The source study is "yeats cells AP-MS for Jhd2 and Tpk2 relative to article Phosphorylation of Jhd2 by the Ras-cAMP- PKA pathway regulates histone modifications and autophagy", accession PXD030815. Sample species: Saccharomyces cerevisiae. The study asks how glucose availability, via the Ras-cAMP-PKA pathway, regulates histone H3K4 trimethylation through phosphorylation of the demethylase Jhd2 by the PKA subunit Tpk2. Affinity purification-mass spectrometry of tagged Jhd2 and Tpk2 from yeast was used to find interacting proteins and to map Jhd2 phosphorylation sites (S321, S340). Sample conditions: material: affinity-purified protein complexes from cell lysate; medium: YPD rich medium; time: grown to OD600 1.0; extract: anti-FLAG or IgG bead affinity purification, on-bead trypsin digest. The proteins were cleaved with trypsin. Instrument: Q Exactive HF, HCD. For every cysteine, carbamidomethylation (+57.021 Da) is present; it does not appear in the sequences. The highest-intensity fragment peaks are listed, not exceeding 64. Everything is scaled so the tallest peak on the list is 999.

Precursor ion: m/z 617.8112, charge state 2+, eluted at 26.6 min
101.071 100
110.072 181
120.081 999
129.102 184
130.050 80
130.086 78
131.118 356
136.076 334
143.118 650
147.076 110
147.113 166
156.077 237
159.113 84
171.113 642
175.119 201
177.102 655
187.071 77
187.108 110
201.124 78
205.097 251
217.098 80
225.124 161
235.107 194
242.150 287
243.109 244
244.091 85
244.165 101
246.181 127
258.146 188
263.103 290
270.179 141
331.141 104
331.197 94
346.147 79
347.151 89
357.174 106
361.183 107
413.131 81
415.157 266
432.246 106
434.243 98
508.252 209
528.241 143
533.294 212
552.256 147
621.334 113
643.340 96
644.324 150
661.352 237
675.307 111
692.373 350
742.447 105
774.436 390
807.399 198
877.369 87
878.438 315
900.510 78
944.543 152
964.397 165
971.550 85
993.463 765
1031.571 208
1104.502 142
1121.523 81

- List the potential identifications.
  {"IQDADALFGER": "90%"}

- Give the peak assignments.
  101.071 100 imm(Q)
110.072 181 ?
120.081 999 imm(F)
129.102 184 ?
130.050 80 ?
130.086 78 ?
131.118 356 ?
136.076 334 ?
143.118 650 ?
147.076 110 ?
147.113 166 ?
156.077 237 ?
159.113 84 ?
171.113 642 ?
175.119 201 y1+
177.102 655 ?
187.071 77 ?
187.108 110 ?
201.124 78 ?
205.097 251 ?
217.098 80 ?
225.124 161 b2-NH3+
235.107 194 ?
242.150 287 b2+
243.109 244 ?
244.091 85 ?
244.165 101 ?
246.181 127 ?
258.146 188 ?
263.103 290 ?
270.179 141 ?
331.141 104 ?
331.197 94 ?
346.147 79 ?
347.151 89 ?
357.174 106 b3+
361.183 107 y3+
413.131 81 ?
415.157 266 ?
432.246 106 ?
434.243 98 ?
508.252 209 y4+
528.241 143 ?
533.294 212 ?
552.256 147 y10-H2O++
621.334 113 y5+
643.340 96 ?
644.324 150 ?
661.352 237 ?
675.307 111 ?
692.373 350 y6+
742.447 105 ?
774.436 390 ?
807.399 198 y7+
877.369 87 ?
878.438 315 y8+
900.510 78 ?
944.543 152 ?
964.397 165 ?
971.550 85 ?
993.463 765 y9+
1031.571 208 ?
1104.502 142 y10-NH3+
1121.523 81 y10+

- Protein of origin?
  Ribonucleoside-diphosphate reductase small chain 1 (RNR2, P09938), residues 221 to 231.

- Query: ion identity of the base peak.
  You are looking at imm(F) at m/z 120.081, which corresponds to the immonium ion of phenylalanine.

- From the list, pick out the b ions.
  b2 and b3.

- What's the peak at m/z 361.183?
  For m/z 361.183, the assignment is y3+: the last 3 residues (GER), charge 1+.